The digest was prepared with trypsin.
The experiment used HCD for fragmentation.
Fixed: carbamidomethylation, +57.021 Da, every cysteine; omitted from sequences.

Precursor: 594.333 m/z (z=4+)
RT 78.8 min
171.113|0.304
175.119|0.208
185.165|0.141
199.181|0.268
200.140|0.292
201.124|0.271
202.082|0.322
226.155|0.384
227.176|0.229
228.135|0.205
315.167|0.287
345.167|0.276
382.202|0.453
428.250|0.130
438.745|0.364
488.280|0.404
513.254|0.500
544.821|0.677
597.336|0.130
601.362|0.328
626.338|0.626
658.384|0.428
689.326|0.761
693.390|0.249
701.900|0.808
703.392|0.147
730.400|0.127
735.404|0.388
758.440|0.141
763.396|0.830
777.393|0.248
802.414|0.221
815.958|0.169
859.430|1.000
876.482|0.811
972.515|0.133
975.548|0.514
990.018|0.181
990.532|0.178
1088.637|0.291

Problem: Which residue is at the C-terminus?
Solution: The residue is arginine (R).

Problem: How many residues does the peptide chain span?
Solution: It contains 21 residues.

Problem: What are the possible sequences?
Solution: GLPKNSFN[Deamidated]ISNLLVLHLSHNR - fairly confident, 90%

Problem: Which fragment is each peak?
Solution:
b(2) 171.113
y(1) 175.119
internal LL-CO 199.181
internal NL-CO 200.140
internal IS 201.124
internal NS 202.082
internal PK 226.155
internal LL 227.176
internal NL 228.135
internal ISN 315.167
y(6)++ 382.202
internal ISNL 428.250
y(7)++ 438.745
y(8)++ 488.280
y(4) 513.254
y(9)++ 544.821
b(6) 597.336
y(10)++ 601.362
y(5) 626.338
y(11)++ 658.384
internal PKNSFN[Deamidated] 689.326
y(12)-NH3++ 693.390
y(12)++ 701.900
y(19)+++ 735.404
y(13)++ 758.440
y(6) 763.396
y(14)++ 815.958
b(8) 859.430
y(7) 876.482
b(9) 972.515
y(8) 975.548
y(9) 1088.637

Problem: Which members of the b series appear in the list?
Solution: b2, b6, b8 and b9.

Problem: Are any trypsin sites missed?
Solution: The count is 1, after K4.

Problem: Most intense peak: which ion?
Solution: mz=859.430; ion=b(8); description=the first 8 residues (GLPKNSFN), charge 1+